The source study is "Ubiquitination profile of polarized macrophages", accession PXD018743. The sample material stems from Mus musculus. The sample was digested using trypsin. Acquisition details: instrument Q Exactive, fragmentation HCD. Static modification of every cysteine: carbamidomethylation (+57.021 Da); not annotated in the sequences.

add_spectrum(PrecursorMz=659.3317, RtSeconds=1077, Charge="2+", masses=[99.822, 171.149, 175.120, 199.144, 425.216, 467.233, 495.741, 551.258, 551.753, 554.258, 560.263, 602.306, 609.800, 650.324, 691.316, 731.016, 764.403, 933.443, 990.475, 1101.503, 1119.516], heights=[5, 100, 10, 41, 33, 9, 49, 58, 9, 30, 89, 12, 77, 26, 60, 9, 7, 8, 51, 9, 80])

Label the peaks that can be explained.
ion	m/z
a2	171.149
y8²⁺	560.263
y8	1119.516
y9²⁺	609.800
y5	691.316
y8-H2O²⁺	551.258
y7	990.475
y7²⁺	495.741
b2	199.144
y3	425.216
y4	554.258
prec-H2O²⁺	650.324
y1	175.120
y6²⁺	467.233
y8-H2O	1101.503
y8-NH3²⁺	551.753
y6	933.443
b6	764.403

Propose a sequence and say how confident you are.
VVEGK[GG]HESYR, probability 99%

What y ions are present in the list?
y1, y3, y4, y5, y6, y7, y8 and y9.